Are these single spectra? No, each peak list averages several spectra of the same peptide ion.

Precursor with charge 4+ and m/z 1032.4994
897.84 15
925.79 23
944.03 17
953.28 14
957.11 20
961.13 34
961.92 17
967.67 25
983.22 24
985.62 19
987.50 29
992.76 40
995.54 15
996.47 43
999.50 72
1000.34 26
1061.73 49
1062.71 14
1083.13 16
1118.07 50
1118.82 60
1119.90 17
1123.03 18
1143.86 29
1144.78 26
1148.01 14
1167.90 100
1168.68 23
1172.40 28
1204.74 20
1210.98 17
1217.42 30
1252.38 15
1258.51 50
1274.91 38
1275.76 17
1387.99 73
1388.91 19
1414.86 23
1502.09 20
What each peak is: 1167.90 is y19^2 or b20^2; 1387.99 is y23^2; 1118.07 is y18^2; 1061.73 is y17^2; 1274.91 is y21^2; 1217.42 is y20^2; 1414.86 is y11; 925.79 is y23^3; 1502.09 is y25^2; 1123.03 is y28^3
Proposed sequence: TS[+79.9663]SYNKHNINNPEDVVLLSQEHINTYNIIYKEEK - very low; alternatively TSS[+79.9663]YNKHNINNPEDVVLLSQEHINTYNIIYKEEK - very low; alternatively T[+79.9663]SSYNKHNINNPEDVVLLSQEHINTYNIIYKEEK - very low; alternatively TSSY[+79.9663]NKHNINNPEDVVLLSQEHINTYNIIYKEEK - very low
The site of the modification is ambiguous.

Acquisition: Origin (species): Plasmodium falciparum. Spectra were acquired by CID fragmentation. The fragment scans are low resolution (about ±0.5 m/z).